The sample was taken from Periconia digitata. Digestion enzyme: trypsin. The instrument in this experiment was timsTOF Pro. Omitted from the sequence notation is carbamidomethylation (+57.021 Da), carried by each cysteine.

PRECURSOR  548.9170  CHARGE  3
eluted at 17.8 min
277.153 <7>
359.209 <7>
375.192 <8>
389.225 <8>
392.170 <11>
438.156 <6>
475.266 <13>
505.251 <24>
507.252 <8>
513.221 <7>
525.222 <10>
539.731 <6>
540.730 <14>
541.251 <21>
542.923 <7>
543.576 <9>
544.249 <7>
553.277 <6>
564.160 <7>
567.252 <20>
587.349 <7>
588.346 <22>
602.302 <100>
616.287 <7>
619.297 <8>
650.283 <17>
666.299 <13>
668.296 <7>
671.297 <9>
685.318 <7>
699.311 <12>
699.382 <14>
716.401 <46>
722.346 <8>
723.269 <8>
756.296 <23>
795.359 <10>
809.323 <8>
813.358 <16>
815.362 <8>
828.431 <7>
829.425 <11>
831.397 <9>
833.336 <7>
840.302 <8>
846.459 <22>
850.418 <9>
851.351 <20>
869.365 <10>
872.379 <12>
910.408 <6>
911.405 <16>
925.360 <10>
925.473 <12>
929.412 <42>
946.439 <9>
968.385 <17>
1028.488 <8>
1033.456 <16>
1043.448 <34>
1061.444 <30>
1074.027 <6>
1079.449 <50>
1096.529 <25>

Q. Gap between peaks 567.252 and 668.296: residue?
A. Measured gap 101.044 versus residue mass 101.048: a match to threonine (T).

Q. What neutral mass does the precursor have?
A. 1643.729 Da, i.e. (m/z − 1.00728) × 3.

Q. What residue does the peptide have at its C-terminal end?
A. Arginine, i.e. R.

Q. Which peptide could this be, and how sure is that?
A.
#1 VGDHGTTFGGNPLGCR: 0.99

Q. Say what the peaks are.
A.
y5: 602.302
b10: 929.412
b11: 1043.448
y4: 505.251
b6: 567.252
b7-H2O: 650.283
b10-H2O: 911.405
y8-NH3: 813.358
b9: 872.379
y6-NH3: 699.311
y3: 392.170
b8: 815.362
b7: 668.296
b11-H2O++: 513.221
parent-H2O+++: 542.923

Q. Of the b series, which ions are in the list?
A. b6, b7, b8, b9, b10 and b11.

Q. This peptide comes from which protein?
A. acetylornithine transaminase (PDIGIT_LOCUS1533, A0A9W4U477), residues 378 to 393.

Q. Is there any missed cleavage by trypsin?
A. No site was missed.